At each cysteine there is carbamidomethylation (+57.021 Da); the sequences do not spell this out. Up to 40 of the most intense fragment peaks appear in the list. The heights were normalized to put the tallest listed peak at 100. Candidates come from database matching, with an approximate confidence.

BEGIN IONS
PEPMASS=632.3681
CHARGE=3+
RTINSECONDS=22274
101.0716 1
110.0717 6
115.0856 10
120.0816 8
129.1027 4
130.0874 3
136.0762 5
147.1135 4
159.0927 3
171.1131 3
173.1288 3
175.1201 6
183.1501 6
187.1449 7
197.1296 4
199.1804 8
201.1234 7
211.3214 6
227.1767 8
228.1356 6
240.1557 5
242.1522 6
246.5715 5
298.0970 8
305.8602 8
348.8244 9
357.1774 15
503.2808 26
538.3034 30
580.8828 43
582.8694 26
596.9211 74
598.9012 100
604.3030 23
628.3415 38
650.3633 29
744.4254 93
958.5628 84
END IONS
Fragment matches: 147.11 is y1 +K; 503.28 is y4 +DLQ; 744.43 is y6 +LQ; 958.56 is y8 +TL; 242.15 is b3 +AAV; 357.18 is b4 +D; 129.10 is y1-H2O; 130.09 is y1-NH3; 115.09 is a2; 101.07 is Q immonium
Top candidate: AAVDPSLGLLTLLQDLQK [very likely, 90%]
Mods: none | Chemical formula: C85H147N21O27 | Calculated mass: 1894.0775 Da | Error: +2.6 ppm | Share of listed intensity explained: 34% | Bonds covered: 6 of 17 | Protein: AAR2 protein (BN1205_099360, B6K9A4) | Location: 379-396 | Observed mass: 1894.082 Da

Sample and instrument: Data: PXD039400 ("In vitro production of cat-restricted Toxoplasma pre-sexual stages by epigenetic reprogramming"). Organisms in this study: Homo sapiens and Toxoplasma gondii RH. Recorded for this sample: strain: RH AP2XII-1 mAID / AP2XI-2 mAID; material: infected human foreskin fibroblast cells; genotype: AP2XII-1 and AP2XI-2 conditional double knockdown (auxin-inducible degron); treatment: indole-3-acetic acid (AP2 depletion); time: 48 h; medium: DMEM with 10% fetal bovine serum. Digestion of the proteins employed trypsin. MS used: Q Exactive HF.